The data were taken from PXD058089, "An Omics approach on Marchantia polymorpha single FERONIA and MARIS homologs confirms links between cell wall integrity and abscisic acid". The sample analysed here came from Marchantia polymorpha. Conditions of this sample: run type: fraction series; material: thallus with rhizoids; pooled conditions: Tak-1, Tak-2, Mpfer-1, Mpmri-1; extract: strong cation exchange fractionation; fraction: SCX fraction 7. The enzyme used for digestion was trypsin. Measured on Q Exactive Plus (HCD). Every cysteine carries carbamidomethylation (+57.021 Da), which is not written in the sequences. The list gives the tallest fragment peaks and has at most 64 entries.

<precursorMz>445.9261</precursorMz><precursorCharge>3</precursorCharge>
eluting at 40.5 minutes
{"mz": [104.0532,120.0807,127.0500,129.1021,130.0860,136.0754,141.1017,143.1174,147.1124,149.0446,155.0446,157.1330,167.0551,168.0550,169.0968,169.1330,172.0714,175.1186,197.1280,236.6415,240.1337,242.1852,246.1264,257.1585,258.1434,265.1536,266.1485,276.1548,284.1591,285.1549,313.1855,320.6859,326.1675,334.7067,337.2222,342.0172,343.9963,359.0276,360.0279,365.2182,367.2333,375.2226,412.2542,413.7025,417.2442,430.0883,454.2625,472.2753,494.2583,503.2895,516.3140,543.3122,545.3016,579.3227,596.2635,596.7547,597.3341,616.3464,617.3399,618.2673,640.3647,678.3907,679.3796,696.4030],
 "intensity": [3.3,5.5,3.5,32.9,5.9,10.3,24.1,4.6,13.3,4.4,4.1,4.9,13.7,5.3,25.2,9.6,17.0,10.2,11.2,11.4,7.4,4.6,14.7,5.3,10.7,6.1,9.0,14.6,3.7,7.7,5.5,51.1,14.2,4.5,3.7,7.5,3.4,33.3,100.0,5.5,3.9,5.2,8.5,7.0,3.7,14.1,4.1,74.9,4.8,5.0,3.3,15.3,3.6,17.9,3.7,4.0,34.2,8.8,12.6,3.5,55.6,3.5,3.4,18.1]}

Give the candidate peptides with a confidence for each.
* GNIKPSVPAPVEK (prob. 99%)

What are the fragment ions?
129.10  y1-H2O
130.09  y1-NH3
141.10  int(PA-CO)
147.11  y1
155.04  b2-NH3
169.10  int(PA)
169.13  int(VP-CO)
172.07  b2
197.13  int(VP)
236.64  y4^2+
242.19  int(IK)
257.16  a3
258.14  y2-H2O
266.15  int(PAP)
276.15  y2
284.16  int(PSV)
285.15  b3
313.19  int(KPS)
320.69  y6^2+
326.17  int(PVE)
365.22  int(VPAP)
375.22  y3
412.25  int(KPSV)
454.26  y4-H2O
472.28  y4
494.26  int(PAPVE)
543.31  y5
579.32  b6-H2O
597.33  b6
640.36  y6
678.39  b7-H2O
679.38  b7-NH3
696.40  b7

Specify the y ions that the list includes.
y1, y2, y3, y4, y5 and y6.